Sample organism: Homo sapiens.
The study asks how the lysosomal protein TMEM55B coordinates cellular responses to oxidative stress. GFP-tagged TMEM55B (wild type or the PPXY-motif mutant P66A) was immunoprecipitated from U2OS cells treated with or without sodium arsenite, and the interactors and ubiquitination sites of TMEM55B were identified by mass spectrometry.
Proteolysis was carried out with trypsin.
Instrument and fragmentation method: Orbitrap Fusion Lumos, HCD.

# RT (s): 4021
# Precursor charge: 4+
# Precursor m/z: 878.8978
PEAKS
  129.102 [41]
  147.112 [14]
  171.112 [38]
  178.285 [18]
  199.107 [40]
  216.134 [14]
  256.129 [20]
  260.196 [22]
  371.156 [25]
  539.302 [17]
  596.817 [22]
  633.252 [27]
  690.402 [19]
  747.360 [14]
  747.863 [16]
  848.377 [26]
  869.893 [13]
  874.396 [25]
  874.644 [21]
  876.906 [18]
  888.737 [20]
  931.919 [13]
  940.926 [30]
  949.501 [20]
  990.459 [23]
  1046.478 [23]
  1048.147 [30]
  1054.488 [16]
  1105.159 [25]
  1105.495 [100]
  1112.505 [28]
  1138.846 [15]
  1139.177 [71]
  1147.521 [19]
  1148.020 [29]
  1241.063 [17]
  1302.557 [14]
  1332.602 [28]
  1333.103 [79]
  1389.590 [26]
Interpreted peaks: y1 +K at 147.112 | y2 +L at 260.196 | y6 at 690.402 | y8 +C(cam)V at 949.501 | y9^2 +K at 539.302 | y10^2 +D at 596.817 | y13^2 +GED at 747.360 | y16^2 +EEE at 940.926 | y17^2 +V at 990.459 | y18^2 +Q at 1054.488 | y20^2 +AD at 1147.521 | y23^2 +PSW at 1332.602 | y23^3 at 888.737 | y29^3 at 1105.159 | y30^3 +T at 1138.846 | b2 +PT at 199.107 | b3 +G at 256.129 | b4 +D at 371.156 | b6 +FD at 633.252 | b8 +SK at 848.377 | y1-H2O at 129.102 | y16-H2O^2 at 931.919 | a2 at 171.112 | parent-NH3^4 at 874.396 | int SK at 216.134 | y13^2+i at 747.863 | parent-NH3^4+i at 874.644 | y29^3+i at 1105.495 | y30^3+i at 1139.177 | y20^2+i at 1148.020 | y23^2+i at 1333.103
Possible peptides:
#1 PTGDFDSKPSWADQVEEEGEDDKC(cam)VTSELLK isolated at M+1 (90%)
Mods: carbamidomethylation on C24
Chemical formula: C149H227N37O59S
Intensity explained: 83%
Backbone bonds with an ion: 17 of 30
Protein match: Eukaryotic translation initiation factor 3 subunit G (EIF3G, O75821)
Neutral mass: 3511.562 Da (M+1 peak)
Residues whose order the peaks leave open: F5-D6, S7-K8, P9-W11, A12-D13, G19-D21, C24-V25, T26-L29